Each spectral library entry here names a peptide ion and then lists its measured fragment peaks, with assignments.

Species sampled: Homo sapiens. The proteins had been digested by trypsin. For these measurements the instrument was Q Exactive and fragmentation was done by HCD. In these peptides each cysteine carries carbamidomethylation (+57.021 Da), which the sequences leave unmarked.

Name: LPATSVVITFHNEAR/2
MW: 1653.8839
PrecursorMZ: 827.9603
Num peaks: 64
120.082 28 Imm-F
129.103 25
136.077 19
155.084 39
175.121 74 y1
185.166 25
211.147 17 b2
213.162 18
226.121 95
227.121 26
269.163 24
270.185 17
297.160 100
336.123 23
352.202 52
353.209 17
380.193 19
428.198 60
518.268 28
527.269 23
617.340 19
626.302 19 y5
680.346 49
682.346 23
707.344 30
745.396 20
771.411 29 y14(2+)
771.899 18
773.376 16 y6
795.364 17
796.371 22
818.901 17
819.409 29
866.409 25
867.413 34
868.400 18
873.444 18
874.421 38 y7
987.506 55 y8
997.440 23
998.431 32
999.451 41
1086.578 66 y9
1087.595 32
1101.544 17
1126.508 40
1127.523 74
1128.496 99
1129.477 35
1185.630 22 y10
1188.589 21
1206.561 22
1225.545 20
1226.588 44
1227.573 94
1228.558 25
1272.662 22 y11
1275.652 45
1357.598 17
1358.615 63
1359.561 19
1429.624 32
1444.744 22 y13
1445.719 37
Conf.: confident

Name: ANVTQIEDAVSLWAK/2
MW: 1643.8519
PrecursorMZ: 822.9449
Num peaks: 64
120.082 77
129.103 47 y1-H2O
130.088 16 y1-NH3
136.077 36
147.115 28 y1
169.135 42
173.130 36
175.121 20
183.116 14
183.152 13
186.090 73 b2
197.130 18
200.141 16 y2-H2O
201.127 32 y2-NH3
217.140 52
226.159 41
228.139 14
243.140 13
244.168 16
245.135 14
285.159 25 b3
325.192 12
354.182 16
368.195 14 b4-H2O
399.212 12
404.237 22 y3
485.307 13
512.276 12
582.296 19
588.300 100
604.343 17 y5
605.365 13
626.299 12
649.326 13
677.361 15
687.362 27
711.383 13
723.409 16
743.880 20
758.408 28
769.396 12
774.453 19 y7
805.422 21
807.451 18
813.409 12
856.451 37
889.465 21 y8
905.485 34
906.462 27
913.498 16
970.024 15
970.498 16
1018.538 38 y9
1019.515 17
1020.506 46
1112.083 17
1131.604 39 y10
1132.586 20
1242.662 14 y11-NH3
1259.654 17 y11
1261.641 14
1360.681 17
1361.716 15
1486.725 42
Conf.: confident